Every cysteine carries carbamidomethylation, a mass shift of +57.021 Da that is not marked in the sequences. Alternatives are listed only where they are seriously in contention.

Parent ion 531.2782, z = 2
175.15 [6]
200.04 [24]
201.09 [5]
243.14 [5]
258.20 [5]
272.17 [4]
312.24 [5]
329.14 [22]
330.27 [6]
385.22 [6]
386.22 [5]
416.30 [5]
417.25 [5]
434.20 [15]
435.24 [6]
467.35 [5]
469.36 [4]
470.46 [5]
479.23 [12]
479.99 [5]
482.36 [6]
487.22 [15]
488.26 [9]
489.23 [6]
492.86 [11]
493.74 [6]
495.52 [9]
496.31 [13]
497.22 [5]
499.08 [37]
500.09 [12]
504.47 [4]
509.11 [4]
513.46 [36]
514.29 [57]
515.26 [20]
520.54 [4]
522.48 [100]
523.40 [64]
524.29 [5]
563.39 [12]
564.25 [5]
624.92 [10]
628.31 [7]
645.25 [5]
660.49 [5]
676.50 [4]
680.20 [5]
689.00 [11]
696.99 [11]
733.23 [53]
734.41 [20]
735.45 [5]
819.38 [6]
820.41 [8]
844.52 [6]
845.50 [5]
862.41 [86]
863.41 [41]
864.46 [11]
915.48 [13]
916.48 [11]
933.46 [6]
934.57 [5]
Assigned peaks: y4 = 434.20, y5 +E = 563.39, y7 +GI = 733.23, y8 +E = 862.41, b2 +AK = 200.04, b3 +E = 329.14, b5 +GI = 499.08, b6 +E = 628.31, b9 +TGE = 915.48, y2-H2O = 258.20, y8-H2O = 844.52, b3-NH3 = 312.24, b5-NH3 = 482.36, precursor-H2O++ = 522.48, y4 13C = 435.24, b5 13C = 500.09, y5 13C = 564.25, y7 13C = 734.41, y8 13C = 863.41
Candidate peptides:
1. AKEGIETGEK (confidence 99%)
Molecular formula: C44H76N12O18
Error: +1.7 ppm
Intensity explained: 51%
Cleavages seen: 5 of 9
Protein match: Periaxin (Prx, Q63425)
Species: Rattus norvegicus
Neutral mass: 1060.542 Da
Residues whose order the peaks leave open: A1-K2, G4-I5, T7-E9

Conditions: Sampled organism(s): Rattus norvegicus. Conditions of this sample: strain: Brown Norway; material: retina. Digestion protease: trypsin. Acquired on LTQ Orbitrap Velos. The fragment scans are low resolution (about ±0.5 m/z).